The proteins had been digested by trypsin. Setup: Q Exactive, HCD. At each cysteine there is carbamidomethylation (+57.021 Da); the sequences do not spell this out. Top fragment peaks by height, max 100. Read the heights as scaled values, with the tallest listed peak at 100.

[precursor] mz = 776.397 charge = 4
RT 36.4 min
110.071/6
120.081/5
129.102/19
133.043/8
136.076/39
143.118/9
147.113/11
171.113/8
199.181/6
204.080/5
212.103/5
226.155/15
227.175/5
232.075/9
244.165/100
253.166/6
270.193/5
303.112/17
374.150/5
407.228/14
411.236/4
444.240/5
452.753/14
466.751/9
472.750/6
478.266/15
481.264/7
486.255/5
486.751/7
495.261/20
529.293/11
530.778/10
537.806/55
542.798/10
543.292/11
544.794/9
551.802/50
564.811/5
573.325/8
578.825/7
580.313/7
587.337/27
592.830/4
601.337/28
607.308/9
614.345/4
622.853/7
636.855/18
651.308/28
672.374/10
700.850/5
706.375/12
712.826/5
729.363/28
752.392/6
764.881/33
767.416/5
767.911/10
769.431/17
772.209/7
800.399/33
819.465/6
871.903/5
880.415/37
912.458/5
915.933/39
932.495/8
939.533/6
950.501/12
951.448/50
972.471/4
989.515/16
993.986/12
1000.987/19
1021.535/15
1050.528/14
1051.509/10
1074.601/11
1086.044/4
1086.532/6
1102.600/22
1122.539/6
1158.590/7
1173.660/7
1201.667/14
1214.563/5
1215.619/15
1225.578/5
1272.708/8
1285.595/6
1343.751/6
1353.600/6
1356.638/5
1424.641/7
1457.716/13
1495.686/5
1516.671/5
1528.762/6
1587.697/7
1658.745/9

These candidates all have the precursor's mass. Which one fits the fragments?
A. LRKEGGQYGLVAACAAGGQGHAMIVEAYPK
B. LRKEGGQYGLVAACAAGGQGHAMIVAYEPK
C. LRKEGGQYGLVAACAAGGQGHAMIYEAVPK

Option A. In terms of matched b and y ions, the counts are 37 for A, 35 for B and 34 for C.

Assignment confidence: 99%
Peak annotations:
244.165  y2
551.802  b10²⁺
951.448  y19²⁺
915.933  y18²⁺
136.076  Imm-Y
880.415  y17²⁺
764.881  y15²⁺
800.399  y16²⁺
601.337  b11²⁺
729.363  y14²⁺
1102.600  b10
495.261  b9²⁺
1000.987  y20²⁺
129.102  y1-H2O
636.855  b12²⁺
303.112  internal-AAC
769.431  b7
989.515  b9
226.155  y2-H2O
1215.619  y11
1021.535  y9
478.266  y4
407.228  y3
1201.667  b11
1457.716  y14
950.501  y8
706.375  y6
543.292  b10-NH3²⁺
1074.601  a10
147.113  y1
542.798  b10-H2O²⁺
672.374  b13²⁺
607.308  y5
143.118  internal-GL-CO
232.075  internal-AC
466.751  b8²⁺
133.043  Imm-C(cam)
171.113  internal-GL
932.495  b8
1272.708  b12
1158.590  y10
486.751  b9-NH3²⁺
752.392  b14²⁺
1528.762  y15
253.166  b2-NH3
110.071  Imm-H
819.465  y7
1343.751  b13
486.255  b9-H2O²⁺
700.850  y13²⁺
204.080  internal-AC-CO
374.150  internal-AACA
871.903  y17-NH3²⁺
270.193  b2
1086.044  y22²⁺
592.830  b11-NH3²⁺